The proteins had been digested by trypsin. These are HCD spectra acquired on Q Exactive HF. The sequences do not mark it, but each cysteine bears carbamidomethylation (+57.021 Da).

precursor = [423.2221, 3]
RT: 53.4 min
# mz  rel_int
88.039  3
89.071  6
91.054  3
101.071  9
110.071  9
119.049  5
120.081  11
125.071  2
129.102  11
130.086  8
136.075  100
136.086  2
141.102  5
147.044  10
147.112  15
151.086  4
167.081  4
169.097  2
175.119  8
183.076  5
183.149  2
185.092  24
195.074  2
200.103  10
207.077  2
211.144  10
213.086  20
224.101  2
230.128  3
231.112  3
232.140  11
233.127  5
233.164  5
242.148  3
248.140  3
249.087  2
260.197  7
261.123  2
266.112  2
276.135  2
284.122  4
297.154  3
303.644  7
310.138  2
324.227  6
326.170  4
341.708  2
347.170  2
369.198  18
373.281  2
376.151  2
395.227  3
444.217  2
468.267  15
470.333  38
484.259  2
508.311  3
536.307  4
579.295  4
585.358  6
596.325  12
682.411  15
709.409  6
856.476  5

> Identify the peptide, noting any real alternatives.
1. DPAQFLQVHGR, probability 0.99

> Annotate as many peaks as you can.
88.04 a1, 101.07 imm Q, 110.07 imm H, 120.08 imm F, 175.12 y1, 185.09 a2, 195.07 b2-H2O, 213.09 b2, 232.14 y2, 266.11 b3-H2O, 284.12 b3, 297.15 int PAQ, 347.17 int AQF, 369.20 y3, 468.27 y4, 484.26 y8-NH3^2, 579.30 y5-NH3, 596.33 y5, 709.41 y6, 856.48 y7

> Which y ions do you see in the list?
y1, y2, y3, y4, y5, y6 and y7.

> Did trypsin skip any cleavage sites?
Missed sites: 0.

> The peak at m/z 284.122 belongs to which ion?
At m/z 284.122: b3, corresponding to the first 3 residues (DPA), charge 1+.

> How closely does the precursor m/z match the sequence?
Using the theoretical m/z of 423.2229, one obtains an error of -1.9 ppm.